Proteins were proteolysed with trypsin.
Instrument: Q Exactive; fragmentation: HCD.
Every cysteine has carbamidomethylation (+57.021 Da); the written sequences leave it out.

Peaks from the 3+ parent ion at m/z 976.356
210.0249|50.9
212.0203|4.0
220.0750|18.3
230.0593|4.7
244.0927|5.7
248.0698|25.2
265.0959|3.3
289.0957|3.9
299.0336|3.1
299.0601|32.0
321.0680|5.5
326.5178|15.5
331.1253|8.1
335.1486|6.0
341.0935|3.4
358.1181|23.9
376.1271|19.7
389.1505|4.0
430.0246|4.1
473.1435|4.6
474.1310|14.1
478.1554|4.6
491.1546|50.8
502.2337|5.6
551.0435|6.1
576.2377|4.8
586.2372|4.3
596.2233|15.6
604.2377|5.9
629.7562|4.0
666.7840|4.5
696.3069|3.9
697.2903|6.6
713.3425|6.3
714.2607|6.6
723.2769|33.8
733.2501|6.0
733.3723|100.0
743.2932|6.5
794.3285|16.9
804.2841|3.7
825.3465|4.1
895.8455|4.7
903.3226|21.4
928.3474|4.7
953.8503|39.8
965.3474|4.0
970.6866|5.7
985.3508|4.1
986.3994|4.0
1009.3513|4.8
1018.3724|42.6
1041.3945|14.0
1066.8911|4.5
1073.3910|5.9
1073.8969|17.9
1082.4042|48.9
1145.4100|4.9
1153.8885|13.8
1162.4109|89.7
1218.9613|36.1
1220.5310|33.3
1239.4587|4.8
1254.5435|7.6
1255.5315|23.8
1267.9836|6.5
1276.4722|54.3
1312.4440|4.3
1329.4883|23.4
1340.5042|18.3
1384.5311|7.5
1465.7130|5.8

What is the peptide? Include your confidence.
CSQDLCQETCCRPSCCQTTCCR
Confidence: high

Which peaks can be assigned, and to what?
a2 = 220.0750, b2-H2O = 230.0593, int QD = 244.0927, b2 = 248.0698, int CQ = 289.0957, int CC = 321.0680, int SQD = 331.1253, y2 = 335.1486, b3-H2O = 358.1181, b3 = 376.1271, int DLC = 389.1505, b4-H2O = 473.1435, b4-NH3 = 474.1310, y3-NH3 = 478.1554, b4 = 491.1546, b5-H2O = 586.2372, y4 = 596.2233, b5 = 604.2377, y11²⁺ = 743.2932, y6 = 825.3465, y13²⁺ = 903.3226, y14²⁺ = 953.8503, precursor-NH3³⁺ = 970.6866, y7 = 985.3508, y15-H2O²⁺ = 1009.3513, y15²⁺ = 1018.3724, y16-H2O²⁺ = 1073.3910, y16-NH3²⁺ = 1073.8969, y16²⁺ = 1082.4042, y8 = 1145.4100, y17-NH3²⁺ = 1153.8885, y17²⁺ = 1162.4109, y18²⁺ = 1218.9613, y19²⁺ = 1276.4722, y10-NH3 = 1312.4440, y10 = 1329.4883, y20²⁺ = 1340.5042

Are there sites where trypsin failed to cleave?
There are none.

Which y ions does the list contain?
y2, y4, y6, y7, y8, y10, y11, y13, y14, y15, y16, y17, y18, y19 and y20.